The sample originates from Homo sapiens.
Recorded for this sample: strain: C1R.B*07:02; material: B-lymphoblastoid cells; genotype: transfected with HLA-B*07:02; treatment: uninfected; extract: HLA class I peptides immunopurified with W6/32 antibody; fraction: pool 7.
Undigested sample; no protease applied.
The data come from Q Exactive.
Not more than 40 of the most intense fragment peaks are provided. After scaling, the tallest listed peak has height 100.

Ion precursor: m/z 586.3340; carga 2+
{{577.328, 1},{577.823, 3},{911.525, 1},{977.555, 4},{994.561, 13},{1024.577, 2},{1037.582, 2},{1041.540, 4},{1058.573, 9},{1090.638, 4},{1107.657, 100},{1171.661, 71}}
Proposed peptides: {"IPLM(ox)RQREL": 0.90}
Mods: oxidation on M4; Molecular formula: C50H90N16O14S; Precursor mass error: -0.7 ppm; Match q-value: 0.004; Precursor neutral mass: 1170.653 Da
Ion assignments:
{{577.328, 1} prec-H2O²⁺,{577.823, 3} prec-NH3²⁺,{911.525, 1} b7,{977.555, 4} none,{994.561, 13} none,{1024.577, 2} none,{1037.582, 2} none,{1041.540, 4} y8-NH3,{1058.573, 9} y8,{1090.638, 4} none,{1107.657, 100} none,{1171.661, 71} prec}